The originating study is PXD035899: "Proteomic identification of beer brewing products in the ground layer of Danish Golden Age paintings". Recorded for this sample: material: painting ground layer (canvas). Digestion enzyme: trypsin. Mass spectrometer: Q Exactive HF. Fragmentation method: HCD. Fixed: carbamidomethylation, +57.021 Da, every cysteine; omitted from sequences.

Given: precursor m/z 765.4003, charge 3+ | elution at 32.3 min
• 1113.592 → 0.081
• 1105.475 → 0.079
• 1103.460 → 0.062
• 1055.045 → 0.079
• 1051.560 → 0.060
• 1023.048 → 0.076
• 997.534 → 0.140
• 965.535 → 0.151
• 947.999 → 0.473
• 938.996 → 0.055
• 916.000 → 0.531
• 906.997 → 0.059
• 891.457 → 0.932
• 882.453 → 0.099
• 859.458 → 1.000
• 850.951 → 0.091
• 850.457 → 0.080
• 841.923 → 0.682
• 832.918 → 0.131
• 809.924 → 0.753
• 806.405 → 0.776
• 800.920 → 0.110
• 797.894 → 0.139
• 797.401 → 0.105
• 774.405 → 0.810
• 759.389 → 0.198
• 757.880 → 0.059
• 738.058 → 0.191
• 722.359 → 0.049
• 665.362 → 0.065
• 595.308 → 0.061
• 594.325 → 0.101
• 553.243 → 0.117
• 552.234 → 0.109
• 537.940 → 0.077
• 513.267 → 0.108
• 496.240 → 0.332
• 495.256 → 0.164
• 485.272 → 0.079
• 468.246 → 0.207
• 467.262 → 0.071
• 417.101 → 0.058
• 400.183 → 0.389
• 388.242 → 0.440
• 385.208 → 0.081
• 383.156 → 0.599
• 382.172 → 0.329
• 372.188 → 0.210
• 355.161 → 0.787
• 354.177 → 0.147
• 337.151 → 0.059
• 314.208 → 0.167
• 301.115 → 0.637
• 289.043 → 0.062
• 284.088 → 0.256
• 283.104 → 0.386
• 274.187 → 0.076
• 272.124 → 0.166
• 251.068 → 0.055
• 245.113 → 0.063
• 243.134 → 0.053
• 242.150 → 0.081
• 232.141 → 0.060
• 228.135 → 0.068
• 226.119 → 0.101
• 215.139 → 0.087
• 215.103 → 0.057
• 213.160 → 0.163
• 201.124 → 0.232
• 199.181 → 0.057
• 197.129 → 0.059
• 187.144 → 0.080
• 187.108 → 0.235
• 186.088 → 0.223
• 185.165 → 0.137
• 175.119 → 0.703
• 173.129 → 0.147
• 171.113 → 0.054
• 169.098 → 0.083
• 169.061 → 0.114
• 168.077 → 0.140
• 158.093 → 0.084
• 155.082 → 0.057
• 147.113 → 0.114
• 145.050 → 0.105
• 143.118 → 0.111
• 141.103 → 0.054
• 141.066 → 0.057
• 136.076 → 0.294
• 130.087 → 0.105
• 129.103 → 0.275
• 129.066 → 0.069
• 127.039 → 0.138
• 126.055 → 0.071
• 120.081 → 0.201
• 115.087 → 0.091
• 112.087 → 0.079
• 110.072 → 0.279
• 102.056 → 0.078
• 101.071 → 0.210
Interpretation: QGDVIVAPAGSIM[+15.9949]HLANTDGRR
ID confidence: 90%
Mods: oxidation on M13
Molecular formula: C95H160N32O32S
Explained intensity: 75%
Cleavages seen: 10 of 21
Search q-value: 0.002
Stretches of unproven order: Q1-G2, G10-D19, G20-R21
Labelled peaks: y(1) at 175.119, y(3) at 388.242, y(13)(2+) at 722.359, y(14)(2+) at 757.880, y(15)(2+) at 806.405, y(16)(2+) at 841.923, y(17)(2+) at 891.457, y(18)(2+) at 947.999, y(19)(2+) at 997.534, y(20)(2+) at 1055.045, b(2) at 186.088, b(3) at 301.115, b(4) at 400.183, b(5) at 513.267, y(4)-H2O(2+) at 243.134, y(15)-CH4SO(2+) at 774.405, y(15)-H2O(2+) at 797.401, y(15)-NH3(2+) at 797.894, y(16)-CH4SO(2+) at 809.924, y(16)-H2O(2+) at 832.918, y(17)-CH4SO(2+) at 859.458, y(17)-H2O(2+) at 882.453, y(18)-CH4SO(2+) at 916.000, y(18)-H2O(2+) at 938.996, y(19)-CH4SO(2+) at 965.535, y(20)-CH4SO(2+) at 1023.048, b(2)-H2O at 168.077, b(2)-NH3 at 169.061, b(3)-H2O at 283.104, b(3)-NH3 at 284.088, b(4)-H2O at 382.172, b(4)-NH3 at 383.156, b(5)-H2O at 495.256, b(5)-NH3 at 496.240, b(6)-H2O at 594.325, b(6)-NH3 at 595.308, b(7)-H2O at 665.362, a(1) at 101.071, a(2) at 158.093, a(4) at 372.188, a(5) at 485.272, prec-H2O(3+) at 759.389, internal AG at 129.066, internal AP-CO at 141.103, internal VA-CO at 143.118, internal AP at 169.098, internal VA at 171.113, internal SI-CO at 173.129, internal VI-CO at 185.165, internal DV-CO at 187.108, internal SI at 201.124, internal VI at 213.160, internal DV at 215.103, internal PAG at 226.119, internal GDV at 272.124, internal GDVI at 385.208, Imm-H at 110.072, Imm-R-NH3 at 112.087